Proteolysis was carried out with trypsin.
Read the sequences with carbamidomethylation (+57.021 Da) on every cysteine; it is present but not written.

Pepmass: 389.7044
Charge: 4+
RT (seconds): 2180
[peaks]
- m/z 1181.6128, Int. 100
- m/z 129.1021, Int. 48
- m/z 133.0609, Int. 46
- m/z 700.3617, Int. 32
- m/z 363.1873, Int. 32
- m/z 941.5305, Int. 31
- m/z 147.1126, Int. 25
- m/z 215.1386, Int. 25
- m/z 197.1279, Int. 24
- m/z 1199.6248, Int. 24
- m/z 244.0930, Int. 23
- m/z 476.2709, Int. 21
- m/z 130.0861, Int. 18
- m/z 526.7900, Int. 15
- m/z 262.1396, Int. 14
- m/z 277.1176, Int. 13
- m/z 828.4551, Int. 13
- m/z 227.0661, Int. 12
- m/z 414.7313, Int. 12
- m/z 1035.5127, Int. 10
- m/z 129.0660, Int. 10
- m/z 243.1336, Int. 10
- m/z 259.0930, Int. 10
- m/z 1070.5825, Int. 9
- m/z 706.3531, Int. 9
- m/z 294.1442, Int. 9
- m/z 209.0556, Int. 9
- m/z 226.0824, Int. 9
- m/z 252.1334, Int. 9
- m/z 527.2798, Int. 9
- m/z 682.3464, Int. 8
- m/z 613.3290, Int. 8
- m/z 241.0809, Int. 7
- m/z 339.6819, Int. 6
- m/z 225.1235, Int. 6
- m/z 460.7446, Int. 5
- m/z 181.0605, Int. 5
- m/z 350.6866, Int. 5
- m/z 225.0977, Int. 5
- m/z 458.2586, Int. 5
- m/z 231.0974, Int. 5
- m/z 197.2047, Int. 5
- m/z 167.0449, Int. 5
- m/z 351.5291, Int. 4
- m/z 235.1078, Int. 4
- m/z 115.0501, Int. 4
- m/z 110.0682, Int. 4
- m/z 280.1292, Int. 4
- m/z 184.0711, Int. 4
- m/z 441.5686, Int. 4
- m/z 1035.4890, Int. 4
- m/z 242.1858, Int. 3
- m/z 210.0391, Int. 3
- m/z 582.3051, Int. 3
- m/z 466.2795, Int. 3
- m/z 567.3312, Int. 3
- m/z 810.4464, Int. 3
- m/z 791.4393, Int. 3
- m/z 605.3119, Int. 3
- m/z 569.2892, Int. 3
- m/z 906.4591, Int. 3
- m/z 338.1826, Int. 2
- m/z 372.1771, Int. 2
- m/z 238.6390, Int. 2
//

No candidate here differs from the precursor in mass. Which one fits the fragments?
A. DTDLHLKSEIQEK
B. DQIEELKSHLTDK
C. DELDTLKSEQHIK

Candidate B.

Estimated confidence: confident
Fragment annotation: 129.10 [y1-H2O+], 130.09 [y1-NH3+], 147.11 [y1+], 197.13 [internal-LT-H2O], 215.14 [internal-LT], 225.10 [internal-SH], 225.12 [internal-IE-H2O], 226.08 [b2-H2O+], 227.07 [b2-NH3+], 231.10 [internal-EE-CO], 238.64 [y4++], 241.08 [internal-EE-H2O], 242.19 [internal-LK], 243.13 [internal-IE], 244.09 [b2+], 259.09 [internal-EE], 262.14 [y2+], 338.18 [internal-SHL], 350.69 [y6++], 363.19 [y3+], 372.18 [internal-IEE], 414.73 [y7++], 458.26 [y4-H2O+], 466.28 [internal-LKSH], 476.27 [y4+], 526.79 [y9-H2O++], 527.28 [y9-NH3++], 613.33 [y5+], 682.35 [y6-H2O+], 700.36 [y6+], 810.45 [y7-H2O+], 828.46 [y7+], 1070.58 [y9+], 1181.61 [y10-H2O+], 1199.62 [y10+]